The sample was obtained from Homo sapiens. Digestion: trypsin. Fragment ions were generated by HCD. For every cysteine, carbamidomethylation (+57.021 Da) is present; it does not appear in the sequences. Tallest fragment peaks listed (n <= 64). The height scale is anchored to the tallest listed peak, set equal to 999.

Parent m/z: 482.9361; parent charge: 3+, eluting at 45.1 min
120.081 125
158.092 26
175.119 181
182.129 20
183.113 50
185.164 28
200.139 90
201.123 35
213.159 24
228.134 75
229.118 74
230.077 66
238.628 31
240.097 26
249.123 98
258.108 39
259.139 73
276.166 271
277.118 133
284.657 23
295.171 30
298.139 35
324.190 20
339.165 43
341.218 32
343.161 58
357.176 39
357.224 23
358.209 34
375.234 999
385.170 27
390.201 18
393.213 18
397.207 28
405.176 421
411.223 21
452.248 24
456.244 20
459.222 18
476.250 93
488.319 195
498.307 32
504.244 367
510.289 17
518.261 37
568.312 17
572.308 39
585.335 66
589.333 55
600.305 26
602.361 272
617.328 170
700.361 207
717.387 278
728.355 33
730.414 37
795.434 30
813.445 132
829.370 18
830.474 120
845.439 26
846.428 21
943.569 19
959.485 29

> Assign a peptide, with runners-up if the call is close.
* FEQVILDNIVTR, confident, 99%

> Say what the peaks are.
120.08,imm(F)
158.09,y1-NH3
175.12,y1
183.11,internal VT-H2O
185.16,internal VI-CO
200.14,internal QV-CO
201.12,internal VT
213.16,internal VI
228.13,internal QV
229.12,internal LD
230.08,internal DN
240.10,internal EQ-H2O
249.12,a2
258.11,internal EQ
259.14,y2-NH3
276.17,y2
277.12,b2
339.17,internal EQV-H2O
341.22,internal QVI
343.16,internal LDN
357.18,internal EQV
357.22,y3-H2O
358.21,y3-NH3
375.23,y3
405.18,b3
456.24,internal ILDN
476.25,a4
488.32,y4
504.24,b4
585.34,y5-NH3
589.33,a5
600.31,b5-NH3
602.36,y5
617.33,b5
700.36,y6-NH3
717.39,y6
730.41,b6
813.45,y7-NH3
830.47,y7
845.44,b7
959.49,b8

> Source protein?
Uridine phosphorylase 2 (UPP2, O95045), residues 173 to 184.